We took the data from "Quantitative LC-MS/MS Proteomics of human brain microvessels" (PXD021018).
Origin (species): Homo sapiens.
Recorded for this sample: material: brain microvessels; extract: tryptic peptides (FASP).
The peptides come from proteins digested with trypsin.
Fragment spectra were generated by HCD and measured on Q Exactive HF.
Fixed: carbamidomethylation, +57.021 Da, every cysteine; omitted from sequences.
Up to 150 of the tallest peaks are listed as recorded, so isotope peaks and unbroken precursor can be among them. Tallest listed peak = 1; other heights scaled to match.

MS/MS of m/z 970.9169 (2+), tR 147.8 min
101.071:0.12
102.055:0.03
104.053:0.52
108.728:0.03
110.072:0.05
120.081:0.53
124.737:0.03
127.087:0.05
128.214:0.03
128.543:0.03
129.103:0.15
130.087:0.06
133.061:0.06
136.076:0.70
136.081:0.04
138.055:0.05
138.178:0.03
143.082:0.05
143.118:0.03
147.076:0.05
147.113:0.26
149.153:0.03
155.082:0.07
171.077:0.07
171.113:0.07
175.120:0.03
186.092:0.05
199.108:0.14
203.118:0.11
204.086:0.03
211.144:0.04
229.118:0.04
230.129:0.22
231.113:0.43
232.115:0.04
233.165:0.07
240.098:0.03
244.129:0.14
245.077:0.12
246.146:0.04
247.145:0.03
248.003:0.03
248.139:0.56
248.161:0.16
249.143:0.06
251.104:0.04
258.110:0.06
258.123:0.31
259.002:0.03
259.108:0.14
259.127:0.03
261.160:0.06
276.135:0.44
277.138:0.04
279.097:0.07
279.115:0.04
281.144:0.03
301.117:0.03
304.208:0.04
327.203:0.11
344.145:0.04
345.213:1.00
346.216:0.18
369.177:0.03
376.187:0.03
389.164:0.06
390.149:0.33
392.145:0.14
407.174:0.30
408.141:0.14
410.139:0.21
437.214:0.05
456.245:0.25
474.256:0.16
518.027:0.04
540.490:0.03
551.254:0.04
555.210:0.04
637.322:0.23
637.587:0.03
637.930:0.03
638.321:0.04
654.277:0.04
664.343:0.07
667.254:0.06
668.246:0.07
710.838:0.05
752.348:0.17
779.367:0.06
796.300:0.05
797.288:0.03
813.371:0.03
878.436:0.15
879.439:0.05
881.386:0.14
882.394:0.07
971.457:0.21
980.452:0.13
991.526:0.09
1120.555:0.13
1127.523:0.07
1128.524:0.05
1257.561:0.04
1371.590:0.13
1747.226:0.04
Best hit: QFMYDEFVEDYEPTK [high, 99%]
Elemental formula: C89H121N17O30S
Theoretical neutral mass: 1939.8186 Da
Mass error: +0.3 ppm
Intensity explained: 72%
Bond coverage: 12 of 14
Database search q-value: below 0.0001
Termini: one end was not made by the enzyme
Order taken from the database: Q1-F2, D5-E6
Identified fragments:
y1 147.113
y2 248.161
y3 345.213
y4 474.256
y5 637.322
y6 752.348
y7 881.386
y8 980.452
y9 1127.523
y11 1371.590
b2 276.135
b3 407.174
y1-H2O 129.103
y1-NH3 130.087
y3-H2O 327.203
y4-H2O 456.245
b2-H2O 258.123
b2-NH3 259.108
b3-H2O 389.164
b3-NH3 390.149
b5-H2O 667.254
b5-NH3 668.246
b6-H2O 796.300
b6-NH3 797.288
a1 101.071
a2 248.139
internal PT-CO 171.113
internal PT 199.108
internal VE 229.118
internal DE 245.077
internal FV 247.145
internal YD-CO 251.104
internal YD 279.097
internal FM 279.115
internal VED 344.145
internal EFV 376.187
internal DEF 392.145
internal YDE 408.141
internal MYD 410.139
internal YDEF 555.210
imm E 102.055
imm M 104.053
imm F 120.081
imm Y 136.076
a2 isotope 249.143
b2-H2O isotope 259.127
b2 isotope 277.138
y3 isotope 346.216
y5 isotope 638.321
y7 isotope 882.394
y9 isotope 1128.524